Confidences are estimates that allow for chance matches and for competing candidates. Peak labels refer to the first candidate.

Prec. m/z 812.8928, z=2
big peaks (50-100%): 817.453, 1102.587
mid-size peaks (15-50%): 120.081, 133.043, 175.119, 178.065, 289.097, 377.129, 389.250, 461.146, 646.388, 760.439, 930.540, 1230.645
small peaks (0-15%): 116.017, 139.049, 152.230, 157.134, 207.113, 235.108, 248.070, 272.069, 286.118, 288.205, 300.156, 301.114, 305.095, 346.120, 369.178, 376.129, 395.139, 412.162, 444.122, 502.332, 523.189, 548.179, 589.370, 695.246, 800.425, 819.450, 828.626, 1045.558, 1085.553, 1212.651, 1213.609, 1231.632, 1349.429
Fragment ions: immonium F at 120.08 | immonium C(cam) at 133.04 | y1 at 175.12 | a2 at 207.11 | b2 at 235.11 | internal SC[+57.0215] at 248.07 | y2 at 288.21 | internal C[+57.0215]Q at 289.10 | internal QGD at 301.11 | internal C[+57.0215]QG at 346.12 | internal SC[+57.0215]Q at 376.13 | b3-H2O at 377.13 | y3 at 389.25 | b3 at 395.14 | internal C[+57.0215]QGD at 461.15 | y4 at 502.33 | y5 at 589.37 | y6 at 646.39 | b6 at 695.25 | y7 at 760.44 | y8-NH3 at 800.43 | y8 at 817.45 | y9 at 930.54 | y10 at 1045.56 | y11-NH3 at 1085.55 | y11 at 1102.59 | y12-NH3 at 1213.61 | y12 at 1230.65
Candidates, best first:
  FSC[+57.0215]QGDIGNGSITLR	0.99
Formula: C67H109N21O24S
Monoisotopic mass: 1623.7675 Da
Precursor mass error: +2.2 ppm
Explained intensity: 85%
Species: Sordaria macrospora
Observed mass: 1623.771 Da
Order not shown by the fragments: F1-S2

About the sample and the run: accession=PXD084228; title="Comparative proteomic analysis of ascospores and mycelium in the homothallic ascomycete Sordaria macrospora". Species sampled: Sordaria macrospora. Experimental condition: genotype: wild type; medium: SWG medium. The sample was digested using trypsin. Measured on Q Exactive HF (HCD).